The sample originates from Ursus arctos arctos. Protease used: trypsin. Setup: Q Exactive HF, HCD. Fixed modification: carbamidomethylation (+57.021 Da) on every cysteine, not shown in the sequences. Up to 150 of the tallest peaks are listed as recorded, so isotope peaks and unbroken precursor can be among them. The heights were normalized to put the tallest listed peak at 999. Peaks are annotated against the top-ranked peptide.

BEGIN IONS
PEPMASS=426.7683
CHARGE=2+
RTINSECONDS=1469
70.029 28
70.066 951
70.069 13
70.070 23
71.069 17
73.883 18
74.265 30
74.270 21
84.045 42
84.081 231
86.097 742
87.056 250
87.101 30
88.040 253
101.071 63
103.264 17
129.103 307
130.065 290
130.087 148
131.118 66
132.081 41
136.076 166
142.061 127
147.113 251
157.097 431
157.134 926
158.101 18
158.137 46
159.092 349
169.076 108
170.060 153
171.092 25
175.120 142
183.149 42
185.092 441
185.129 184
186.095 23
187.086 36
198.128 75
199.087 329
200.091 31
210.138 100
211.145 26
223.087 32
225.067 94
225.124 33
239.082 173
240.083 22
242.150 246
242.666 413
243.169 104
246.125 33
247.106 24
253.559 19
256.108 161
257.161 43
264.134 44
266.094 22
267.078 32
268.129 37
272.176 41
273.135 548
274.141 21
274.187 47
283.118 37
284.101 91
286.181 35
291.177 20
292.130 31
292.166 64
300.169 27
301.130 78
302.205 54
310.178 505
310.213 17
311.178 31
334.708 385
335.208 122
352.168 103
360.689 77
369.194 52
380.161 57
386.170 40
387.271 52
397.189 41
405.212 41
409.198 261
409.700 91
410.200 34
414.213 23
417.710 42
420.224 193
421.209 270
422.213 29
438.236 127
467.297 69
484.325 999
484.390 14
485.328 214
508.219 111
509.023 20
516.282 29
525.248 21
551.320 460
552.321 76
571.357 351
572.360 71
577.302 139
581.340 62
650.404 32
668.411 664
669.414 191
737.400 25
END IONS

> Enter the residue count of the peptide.
8 residues.

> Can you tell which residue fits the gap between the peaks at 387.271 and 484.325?
Between the peaks lies a gap of 97.054, matching proline (P), for which the residue mass is 97.053.

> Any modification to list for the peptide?
The answer is no.

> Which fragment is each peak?
175.120 [y1 +R], 274.187 [y2 +V], 387.271 [y3 +I], 484.325 [y4 +P], 242.666 [y4(2+)], 571.357 [y5 +S], 286.181 [y5(2+)], 668.411 [y6 +P], 334.708 [y6(2+)], 185.129 [b2 +AL], 257.161 [y2-NH3], 467.297 [y4-NH3], 650.404 [y6-H2O], 157.134 [a2], 310.213 [int. PIV], 70.066 [imm. P], 86.097 [imm. L/I], 71.069 [imm. P 13C], 87.101 [imm. L/I 13C], 158.137 [a2 13C], 243.169 [y4(2+) 13C], 335.208 [y6(2+) 13C], 485.328 [y4 13C], 572.360 [y5 13C], 669.414 [y6 13C]

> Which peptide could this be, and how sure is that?
ALPSPIVR
P(correct): 99%

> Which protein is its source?
Ig-like domain-containing protein (A0A452RR23, Ursus americanus), residues 227 to 234 (shared; other genes: 3).

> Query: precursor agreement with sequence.
The theoretical value, m/z 426.7687, yields a relative error of -1.0 ppm.

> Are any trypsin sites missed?
Count: 0.